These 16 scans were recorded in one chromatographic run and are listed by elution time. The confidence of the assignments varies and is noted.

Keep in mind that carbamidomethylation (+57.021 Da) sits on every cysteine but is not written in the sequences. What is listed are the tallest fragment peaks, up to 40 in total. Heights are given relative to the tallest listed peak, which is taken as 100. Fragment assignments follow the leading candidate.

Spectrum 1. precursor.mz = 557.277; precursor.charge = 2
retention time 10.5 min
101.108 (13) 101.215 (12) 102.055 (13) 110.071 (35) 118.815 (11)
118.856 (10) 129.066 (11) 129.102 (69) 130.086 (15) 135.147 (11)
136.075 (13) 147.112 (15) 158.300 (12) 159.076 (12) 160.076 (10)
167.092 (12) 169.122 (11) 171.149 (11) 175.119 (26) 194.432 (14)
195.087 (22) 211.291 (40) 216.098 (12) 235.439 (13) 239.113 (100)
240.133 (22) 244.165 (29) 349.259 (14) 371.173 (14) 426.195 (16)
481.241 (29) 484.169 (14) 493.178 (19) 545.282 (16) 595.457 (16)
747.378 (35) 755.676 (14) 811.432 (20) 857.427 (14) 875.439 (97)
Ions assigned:
ion	m/z
y1 +R	175.119
y4 +PCL	545.282
y6 +TT	747.378
y7 +Q	875.439
b2 +TH	239.113
y7-H2O	857.427
PCL internal	371.173
imm H	110.071
Sequence: THQTTPCLR 0.75 or other 0.25

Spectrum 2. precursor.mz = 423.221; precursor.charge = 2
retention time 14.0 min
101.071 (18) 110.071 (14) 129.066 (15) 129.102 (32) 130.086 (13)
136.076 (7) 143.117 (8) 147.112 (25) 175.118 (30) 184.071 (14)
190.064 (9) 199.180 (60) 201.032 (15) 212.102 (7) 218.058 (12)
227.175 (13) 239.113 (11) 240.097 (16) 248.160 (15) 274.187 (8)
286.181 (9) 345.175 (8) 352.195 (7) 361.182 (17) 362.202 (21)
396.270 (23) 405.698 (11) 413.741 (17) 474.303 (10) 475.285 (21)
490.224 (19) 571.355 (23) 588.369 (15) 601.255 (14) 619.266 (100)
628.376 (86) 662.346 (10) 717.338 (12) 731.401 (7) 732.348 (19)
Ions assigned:
ion	m/z
y1 +R	175.118
y2 +V	274.187
y4 +TV	474.303
y5 +P	571.355
y5^2+	286.181
y6 +G	628.376
b2 +GC	218.058
a2	190.064
Sequence: GCGPTVVR 0.85 or other 0.15
Formula: C34H60N12O11S | Share of listed intensity explained: 24% | Stretches of unproven order: G1-C2, T5-V6
Probably mixed in: LIEEGER [z=2] - b2 227.175, y3 361.182, y4 490.224, y5 619.266, y6 732.348

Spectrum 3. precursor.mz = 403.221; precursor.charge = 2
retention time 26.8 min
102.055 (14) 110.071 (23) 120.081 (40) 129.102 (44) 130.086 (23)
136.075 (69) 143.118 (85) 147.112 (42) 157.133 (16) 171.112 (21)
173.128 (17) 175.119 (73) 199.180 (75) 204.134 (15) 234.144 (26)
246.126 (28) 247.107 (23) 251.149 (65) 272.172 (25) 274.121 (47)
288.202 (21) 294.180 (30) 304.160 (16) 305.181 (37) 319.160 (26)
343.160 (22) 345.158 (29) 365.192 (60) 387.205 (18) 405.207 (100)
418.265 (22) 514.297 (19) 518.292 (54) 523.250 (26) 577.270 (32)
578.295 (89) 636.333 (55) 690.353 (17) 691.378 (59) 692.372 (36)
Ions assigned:
ion	m/z
y1 +K	147.112
y2 +S	234.144
y3 +A	305.181
b3 +LAC	345.158
y1-H2O	129.102
y1-NH3	130.086
a2	157.133
Sequence: LACRASK 0.45 or other 0.55

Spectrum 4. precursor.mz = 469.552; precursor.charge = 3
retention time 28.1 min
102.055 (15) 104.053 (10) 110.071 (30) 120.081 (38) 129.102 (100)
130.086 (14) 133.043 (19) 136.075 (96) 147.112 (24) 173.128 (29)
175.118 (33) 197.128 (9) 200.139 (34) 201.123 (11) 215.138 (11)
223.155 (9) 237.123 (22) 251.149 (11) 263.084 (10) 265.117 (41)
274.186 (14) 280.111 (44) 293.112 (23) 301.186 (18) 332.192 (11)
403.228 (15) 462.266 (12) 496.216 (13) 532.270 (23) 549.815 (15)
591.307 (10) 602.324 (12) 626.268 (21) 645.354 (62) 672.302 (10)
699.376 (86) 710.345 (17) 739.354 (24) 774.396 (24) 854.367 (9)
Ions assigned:
ion	m/z
y1 +K	147.112
y3 +GQ	332.192
y7	854.367
y8^2+ +H	496.216
y1-H2O	129.102
y1-NH3	130.086
a2	200.139
imm E	102.055
imm M	104.053
imm H	110.071
imm F	120.081
Sequence: NLSTHMDFEGQK 0.80 or other 0.20

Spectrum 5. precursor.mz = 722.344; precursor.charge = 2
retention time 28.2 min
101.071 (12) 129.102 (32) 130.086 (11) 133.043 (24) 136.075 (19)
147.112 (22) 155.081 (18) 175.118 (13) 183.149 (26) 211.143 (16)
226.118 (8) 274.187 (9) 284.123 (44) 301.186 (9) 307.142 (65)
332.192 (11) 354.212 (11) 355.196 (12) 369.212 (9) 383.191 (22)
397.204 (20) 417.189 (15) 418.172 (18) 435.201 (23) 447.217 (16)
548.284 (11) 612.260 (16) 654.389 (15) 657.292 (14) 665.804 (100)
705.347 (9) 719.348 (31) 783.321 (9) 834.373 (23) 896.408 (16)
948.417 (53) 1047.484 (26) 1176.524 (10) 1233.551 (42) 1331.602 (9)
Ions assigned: none made
Sequence: not identified

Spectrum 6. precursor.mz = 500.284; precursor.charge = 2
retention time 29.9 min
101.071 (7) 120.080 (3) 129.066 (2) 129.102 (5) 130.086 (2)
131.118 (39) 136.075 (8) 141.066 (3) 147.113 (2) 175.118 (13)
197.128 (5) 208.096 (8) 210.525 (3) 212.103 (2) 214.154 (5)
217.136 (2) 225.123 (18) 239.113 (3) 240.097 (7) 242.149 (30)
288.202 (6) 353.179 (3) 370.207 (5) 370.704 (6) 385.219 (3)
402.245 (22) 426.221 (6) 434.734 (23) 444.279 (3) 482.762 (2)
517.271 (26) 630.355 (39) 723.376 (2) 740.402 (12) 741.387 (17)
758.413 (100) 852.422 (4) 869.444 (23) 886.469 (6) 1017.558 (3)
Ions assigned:
ion	m/z
y1 +K	147.113
y4 +NQQ	517.271
y5 +L	630.355
y6 +Q	758.413
y7 +Q	886.469
b2 +LQ	242.149
b3 +Q	370.207
y1-H2O	129.102
y1-NH3	130.086
y3-H2O	385.219
y6-NH3	741.387
y7-NH3	869.444
b2-NH3	225.123
b3-NH3	353.179
a2	214.154
imm Q	101.071
Sequence: LQQLNQQK 0.95
Formula: C42H74N14O14 | Share of listed intensity explained: 61% | Stretches of unproven order: N5-Q7

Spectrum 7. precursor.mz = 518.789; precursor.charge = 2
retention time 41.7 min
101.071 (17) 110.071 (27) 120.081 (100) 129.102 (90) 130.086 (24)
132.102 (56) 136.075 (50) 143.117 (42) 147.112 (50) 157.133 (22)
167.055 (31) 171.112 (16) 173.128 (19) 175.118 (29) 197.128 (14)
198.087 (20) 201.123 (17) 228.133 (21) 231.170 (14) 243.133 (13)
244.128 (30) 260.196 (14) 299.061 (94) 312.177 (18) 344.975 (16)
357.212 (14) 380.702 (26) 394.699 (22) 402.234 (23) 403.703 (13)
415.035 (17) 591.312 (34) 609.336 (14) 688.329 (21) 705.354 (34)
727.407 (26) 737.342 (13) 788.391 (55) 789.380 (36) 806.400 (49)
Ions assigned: none made
Sequence: not identified

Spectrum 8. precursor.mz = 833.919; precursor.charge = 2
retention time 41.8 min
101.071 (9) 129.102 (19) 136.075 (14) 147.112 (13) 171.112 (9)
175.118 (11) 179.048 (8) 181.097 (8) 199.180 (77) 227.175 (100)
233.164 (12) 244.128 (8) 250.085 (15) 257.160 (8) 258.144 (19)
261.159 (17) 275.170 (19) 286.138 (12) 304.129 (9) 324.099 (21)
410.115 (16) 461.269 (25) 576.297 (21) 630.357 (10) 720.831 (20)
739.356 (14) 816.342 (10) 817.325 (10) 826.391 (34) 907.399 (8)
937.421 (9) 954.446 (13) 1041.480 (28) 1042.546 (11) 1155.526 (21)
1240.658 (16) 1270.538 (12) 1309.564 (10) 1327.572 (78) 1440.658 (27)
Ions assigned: none made
Sequence: not identified

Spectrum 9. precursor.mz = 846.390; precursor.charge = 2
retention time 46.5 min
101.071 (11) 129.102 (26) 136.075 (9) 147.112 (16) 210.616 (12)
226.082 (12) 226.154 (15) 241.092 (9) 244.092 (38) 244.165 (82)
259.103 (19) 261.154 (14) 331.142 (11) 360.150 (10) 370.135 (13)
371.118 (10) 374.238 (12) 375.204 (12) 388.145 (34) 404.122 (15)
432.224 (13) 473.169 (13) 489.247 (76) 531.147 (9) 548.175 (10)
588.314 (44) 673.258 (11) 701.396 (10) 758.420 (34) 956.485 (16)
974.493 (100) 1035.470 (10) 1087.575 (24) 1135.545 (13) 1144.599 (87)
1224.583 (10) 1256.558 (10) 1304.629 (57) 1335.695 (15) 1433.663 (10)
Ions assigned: none made
Sequence: no confident match

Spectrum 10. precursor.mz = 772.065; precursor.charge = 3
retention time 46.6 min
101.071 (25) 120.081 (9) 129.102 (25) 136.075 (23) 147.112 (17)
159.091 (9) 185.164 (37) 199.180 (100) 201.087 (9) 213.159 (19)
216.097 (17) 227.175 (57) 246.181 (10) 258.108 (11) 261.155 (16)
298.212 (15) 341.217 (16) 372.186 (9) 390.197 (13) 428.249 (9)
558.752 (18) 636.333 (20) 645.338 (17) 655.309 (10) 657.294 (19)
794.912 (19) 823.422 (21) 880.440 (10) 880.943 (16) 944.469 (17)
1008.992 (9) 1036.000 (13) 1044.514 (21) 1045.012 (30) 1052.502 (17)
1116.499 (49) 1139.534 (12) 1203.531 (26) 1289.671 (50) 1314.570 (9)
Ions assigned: none made
Sequence: no reliable match

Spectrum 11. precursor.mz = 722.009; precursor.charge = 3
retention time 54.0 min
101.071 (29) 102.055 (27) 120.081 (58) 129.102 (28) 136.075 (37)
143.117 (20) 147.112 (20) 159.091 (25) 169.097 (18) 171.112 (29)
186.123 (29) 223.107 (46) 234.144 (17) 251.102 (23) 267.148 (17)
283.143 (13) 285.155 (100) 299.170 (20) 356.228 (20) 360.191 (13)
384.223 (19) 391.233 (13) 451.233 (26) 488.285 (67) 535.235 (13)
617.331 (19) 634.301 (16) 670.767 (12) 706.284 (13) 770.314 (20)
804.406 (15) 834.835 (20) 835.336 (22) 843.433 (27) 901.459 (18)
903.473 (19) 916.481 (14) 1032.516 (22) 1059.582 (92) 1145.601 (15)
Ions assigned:
ion	m/z
y1 +K	147.112
y7	843.433
b2 +SY	251.102
y1-H2O	129.102
a2	223.107
imm Q	101.071
imm E	102.055
imm F	120.081
imm Y	136.075
Sequence: SYFYGQQGNLYPHSFEVK 0.50 or other 0.50

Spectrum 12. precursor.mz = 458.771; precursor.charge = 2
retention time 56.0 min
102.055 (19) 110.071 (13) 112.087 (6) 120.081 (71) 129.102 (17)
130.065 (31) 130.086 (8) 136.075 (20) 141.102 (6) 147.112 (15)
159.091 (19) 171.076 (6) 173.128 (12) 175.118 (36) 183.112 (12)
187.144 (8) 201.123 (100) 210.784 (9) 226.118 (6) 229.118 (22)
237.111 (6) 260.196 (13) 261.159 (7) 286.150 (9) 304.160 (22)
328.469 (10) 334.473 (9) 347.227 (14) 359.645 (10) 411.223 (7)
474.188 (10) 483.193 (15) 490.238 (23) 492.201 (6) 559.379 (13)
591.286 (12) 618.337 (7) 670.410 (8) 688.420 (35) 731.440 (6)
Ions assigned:
ion	m/z
y1 +K	147.112
y2 +L	260.196
y3 +S	347.227
y5 +VL	559.379
y6 +E	688.420
b2 +DL	229.118
y1-H2O	129.102
y1-NH3	130.086
y6-H2O	670.410
a2	201.123
imm E	102.055
Sequence: DLEVLSLK 0.85 or other 0.15
Formula: C41H73N9O14 | Share of listed intensity explained: 39% | Stretches of unproven order: D1-L2, V4-L5

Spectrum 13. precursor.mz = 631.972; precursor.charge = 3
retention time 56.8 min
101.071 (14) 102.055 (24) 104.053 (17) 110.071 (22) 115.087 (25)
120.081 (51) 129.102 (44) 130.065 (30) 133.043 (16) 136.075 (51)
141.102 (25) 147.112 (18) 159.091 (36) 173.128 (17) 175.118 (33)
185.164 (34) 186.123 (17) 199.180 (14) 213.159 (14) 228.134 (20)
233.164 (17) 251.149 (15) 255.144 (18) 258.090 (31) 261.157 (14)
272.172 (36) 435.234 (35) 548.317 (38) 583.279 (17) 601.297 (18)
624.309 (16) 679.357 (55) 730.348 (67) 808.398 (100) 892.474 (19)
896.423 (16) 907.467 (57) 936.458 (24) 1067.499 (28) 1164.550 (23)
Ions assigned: none made
Sequence: not identified

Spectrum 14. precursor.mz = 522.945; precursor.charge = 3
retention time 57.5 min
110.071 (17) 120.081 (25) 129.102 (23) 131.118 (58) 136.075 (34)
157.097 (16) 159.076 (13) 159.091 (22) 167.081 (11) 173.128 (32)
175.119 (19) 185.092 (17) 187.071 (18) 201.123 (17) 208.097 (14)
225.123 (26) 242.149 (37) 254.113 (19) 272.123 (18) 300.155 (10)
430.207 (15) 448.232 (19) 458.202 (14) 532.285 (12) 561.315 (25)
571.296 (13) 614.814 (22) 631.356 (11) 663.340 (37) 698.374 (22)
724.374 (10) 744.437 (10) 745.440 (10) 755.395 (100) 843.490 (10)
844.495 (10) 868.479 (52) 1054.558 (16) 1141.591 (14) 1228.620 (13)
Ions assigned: none made
Sequence: no confident match

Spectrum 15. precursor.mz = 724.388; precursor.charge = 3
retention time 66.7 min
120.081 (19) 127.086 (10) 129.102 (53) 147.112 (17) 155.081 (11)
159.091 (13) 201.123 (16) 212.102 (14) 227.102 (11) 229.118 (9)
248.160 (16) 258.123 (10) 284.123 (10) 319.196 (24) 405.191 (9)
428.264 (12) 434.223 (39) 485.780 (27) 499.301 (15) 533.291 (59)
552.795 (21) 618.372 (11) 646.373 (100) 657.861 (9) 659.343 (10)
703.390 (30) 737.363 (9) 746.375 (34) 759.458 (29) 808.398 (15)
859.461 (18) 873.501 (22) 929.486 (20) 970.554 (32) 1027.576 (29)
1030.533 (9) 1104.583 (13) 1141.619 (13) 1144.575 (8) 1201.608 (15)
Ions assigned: none made
Sequence: unknown

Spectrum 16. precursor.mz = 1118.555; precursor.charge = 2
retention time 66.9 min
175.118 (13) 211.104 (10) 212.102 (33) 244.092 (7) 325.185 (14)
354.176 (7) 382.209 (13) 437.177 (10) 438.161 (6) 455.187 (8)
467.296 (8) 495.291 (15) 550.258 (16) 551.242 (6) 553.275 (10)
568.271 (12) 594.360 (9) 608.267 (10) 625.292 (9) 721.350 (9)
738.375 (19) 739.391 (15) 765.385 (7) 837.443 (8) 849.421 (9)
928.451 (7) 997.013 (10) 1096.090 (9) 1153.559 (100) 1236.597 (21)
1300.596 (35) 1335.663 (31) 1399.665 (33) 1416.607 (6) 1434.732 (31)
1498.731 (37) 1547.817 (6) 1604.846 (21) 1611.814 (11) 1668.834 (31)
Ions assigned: none made
Sequence: not identified

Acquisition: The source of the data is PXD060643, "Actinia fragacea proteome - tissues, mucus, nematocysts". Sample species: Actinia fragacea. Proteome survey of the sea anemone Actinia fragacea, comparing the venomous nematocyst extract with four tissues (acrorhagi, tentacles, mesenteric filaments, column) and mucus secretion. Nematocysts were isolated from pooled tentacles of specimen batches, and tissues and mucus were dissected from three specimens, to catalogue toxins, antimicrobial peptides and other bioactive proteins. Recorded for this sample: material: nematocysts; extract: SDT buffer protein extract, trypsin digest. Protein cleavage by trypsin. Instrument: Q Exactive HF.